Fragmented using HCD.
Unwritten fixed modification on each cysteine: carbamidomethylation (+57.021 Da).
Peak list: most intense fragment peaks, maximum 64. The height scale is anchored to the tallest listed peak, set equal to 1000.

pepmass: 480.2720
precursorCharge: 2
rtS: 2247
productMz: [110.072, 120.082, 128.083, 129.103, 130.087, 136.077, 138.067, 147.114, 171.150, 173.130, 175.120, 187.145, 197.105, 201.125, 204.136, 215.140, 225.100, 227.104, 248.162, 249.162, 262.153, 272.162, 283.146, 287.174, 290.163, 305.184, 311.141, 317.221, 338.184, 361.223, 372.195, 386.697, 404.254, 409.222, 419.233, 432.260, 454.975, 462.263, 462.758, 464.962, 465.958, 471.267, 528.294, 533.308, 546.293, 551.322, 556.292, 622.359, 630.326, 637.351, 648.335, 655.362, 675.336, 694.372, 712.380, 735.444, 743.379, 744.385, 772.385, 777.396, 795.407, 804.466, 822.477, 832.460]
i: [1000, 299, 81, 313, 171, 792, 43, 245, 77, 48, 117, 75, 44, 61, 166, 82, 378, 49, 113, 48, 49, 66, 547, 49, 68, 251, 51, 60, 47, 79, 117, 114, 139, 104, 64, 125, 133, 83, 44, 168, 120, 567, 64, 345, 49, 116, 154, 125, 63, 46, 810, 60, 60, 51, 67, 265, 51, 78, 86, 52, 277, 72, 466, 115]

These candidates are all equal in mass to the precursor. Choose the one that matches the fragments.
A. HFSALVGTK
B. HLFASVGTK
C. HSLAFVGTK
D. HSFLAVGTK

C, namely HSLAFVGTK. b and y ions matched in the spectrum: 8 for A, 8 for B, 14 for C and 10 for D.

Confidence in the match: near certain, 99%
Peak assignments: 110.07 is immonium H | 471.27 is precursor-H2O++ | 822.48 is y8 | 225.10 is b2 | 533.31 is y5-H2O | 129.10 is y1-H2O | 120.08 is immonium F | 735.44 is y7 | 305.18 is y3 | 147.11 is y1 | 130.09 is y1-NH3 | 556.29 is b5 | 404.25 is y4 | 622.36 is y6 | 551.32 is y5 | 248.16 is y2 | 409.22 is b4 | 804.47 is y8-H2O | 712.38 is b7 | 272.16 is internal SLA | 528.29 is a5 | 419.23 is internal SLAF | 201.13 is internal SL | 655.36 is b6 | 694.37 is b7-H2O | 287.17 is y3-H2O | 173.13 is internal SL-CO | 338.18 is b3 | 637.35 is b6-H2O | 197.11 is a2